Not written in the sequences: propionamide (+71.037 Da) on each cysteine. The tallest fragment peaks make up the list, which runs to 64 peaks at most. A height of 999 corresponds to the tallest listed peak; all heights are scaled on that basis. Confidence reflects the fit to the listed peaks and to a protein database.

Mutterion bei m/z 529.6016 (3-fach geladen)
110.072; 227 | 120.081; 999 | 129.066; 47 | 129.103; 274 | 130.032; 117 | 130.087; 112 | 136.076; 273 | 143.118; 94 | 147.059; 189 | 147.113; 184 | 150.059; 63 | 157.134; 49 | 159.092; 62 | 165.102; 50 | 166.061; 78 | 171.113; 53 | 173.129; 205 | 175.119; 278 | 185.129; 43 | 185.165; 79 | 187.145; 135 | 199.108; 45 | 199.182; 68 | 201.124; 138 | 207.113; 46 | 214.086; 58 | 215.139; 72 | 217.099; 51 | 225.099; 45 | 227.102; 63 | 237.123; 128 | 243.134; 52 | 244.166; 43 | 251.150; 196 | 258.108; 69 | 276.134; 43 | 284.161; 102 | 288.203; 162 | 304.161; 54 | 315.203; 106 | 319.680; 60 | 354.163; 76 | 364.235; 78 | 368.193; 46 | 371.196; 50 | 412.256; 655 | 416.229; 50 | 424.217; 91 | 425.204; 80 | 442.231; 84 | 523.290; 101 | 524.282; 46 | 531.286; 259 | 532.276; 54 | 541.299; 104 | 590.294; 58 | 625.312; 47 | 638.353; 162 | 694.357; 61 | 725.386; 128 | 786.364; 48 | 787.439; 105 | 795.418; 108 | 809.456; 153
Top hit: QELAVFCSPEPPAK
Confidence in the match: almost certain, 99%
PTMs: only the fixed ones
Precursor mass error: +1.2 ppm
Intensity explained: 50%
From protein: Talin-1 (TLN1, Q9Y490)
Residues the ladder does not order: Q1-E2, F6-C7, P9-E10, P12-A13
Assigned peaks:
y1 +K 147.113
y3 +PA 315.203
y4 +P 412.256
y6 +PE 638.353
y6 2+ 319.680
y7 +S 725.386
b2 +QE 258.108
b3 +L 371.196
b4 +A 442.231
b5 +V 541.299
y1-H2O 129.103
y1-NH3 130.087
y2-NH3 201.124
b3-NH3 354.163
b4-H2O 424.217
b4-NH3 425.204
b5-H2O 523.290
internal AV-CO 143.118
internal LA-CO 157.134
internal AV 171.113
internal LA 185.129
internal PE-CO 199.108
internal EL-CO 215.139
internal PE 227.102
internal EL 243.134
immonium F 120.081

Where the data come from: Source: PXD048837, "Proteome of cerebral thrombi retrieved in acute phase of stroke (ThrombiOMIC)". Biological source: Homo sapiens. Experimental condition: material: cerebral thrombus; clinical group: acute ischemic stroke with large vessel occlusion; treatment: mechanical thrombectomy; extract: gel portion 130-40 kDa, in-gel tryptic digest. The enzyme used for digestion was trypsin. Spectra were acquired by HCD fragmentation; the instrument was Q Exactive.